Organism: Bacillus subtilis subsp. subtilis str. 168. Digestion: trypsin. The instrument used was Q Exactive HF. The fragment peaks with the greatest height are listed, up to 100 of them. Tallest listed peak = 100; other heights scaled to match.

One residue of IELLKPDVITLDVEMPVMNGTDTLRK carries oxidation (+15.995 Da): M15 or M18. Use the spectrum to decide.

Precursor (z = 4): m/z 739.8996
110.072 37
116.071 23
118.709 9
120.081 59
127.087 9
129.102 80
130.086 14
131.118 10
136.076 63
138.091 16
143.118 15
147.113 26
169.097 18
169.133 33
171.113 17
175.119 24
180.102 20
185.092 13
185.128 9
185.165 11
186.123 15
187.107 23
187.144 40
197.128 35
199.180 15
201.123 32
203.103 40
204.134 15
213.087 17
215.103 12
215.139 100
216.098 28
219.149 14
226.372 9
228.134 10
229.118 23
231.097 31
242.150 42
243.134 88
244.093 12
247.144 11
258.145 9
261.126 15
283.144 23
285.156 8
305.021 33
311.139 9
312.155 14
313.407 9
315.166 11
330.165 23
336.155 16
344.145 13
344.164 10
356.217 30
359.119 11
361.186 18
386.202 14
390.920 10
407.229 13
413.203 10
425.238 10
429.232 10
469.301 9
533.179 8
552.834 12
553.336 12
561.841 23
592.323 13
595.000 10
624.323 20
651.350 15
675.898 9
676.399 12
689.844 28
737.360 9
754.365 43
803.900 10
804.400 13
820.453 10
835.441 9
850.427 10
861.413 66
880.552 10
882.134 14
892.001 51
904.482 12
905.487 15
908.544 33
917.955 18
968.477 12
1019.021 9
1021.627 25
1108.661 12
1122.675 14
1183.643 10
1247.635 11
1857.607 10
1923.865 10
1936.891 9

Assigned site M18: IELLKPDVITLDVEMPVM[+15.9949]NGTDTLRK. The assignment to M18 agrees with y11^2+ at 624.323 and y11 at 1247.635, while the assignment to M15 does not.

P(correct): 99%
Peak identities:
y1: 147.113
y8: 904.482
y11: 1247.635
y11^2+: 624.323
y12^2+: 689.844
y13^2+: 754.365
y14^2+: 803.900
y15^2+: 861.413
y16^2+: 917.955
y17^2+: 968.477
y24^3+: 905.487
b2: 243.134
b3: 356.217
b4: 469.301
b8: 908.544
b9: 1021.627
b10: 1122.675
b10^2+: 561.841
b12^2+: 675.898
y1-H2O: 129.102
y1-NH3: 130.086
y11-CH4SO: 1183.643
y11-CH4SO^2+: 592.323
b10-H2O^2+: 552.834
a2: 215.139
a8: 880.552
int. PDV: 312.155
int. TLD: 330.165
int. DVE: 344.145
int. PVM[+15.9949]: 344.164
int. PDVI: 425.238
int. DVIT: 429.232
b10-H2O^2+ isotope: 553.336
b12^2+ isotope: 676.399
y14^2+ isotope: 804.400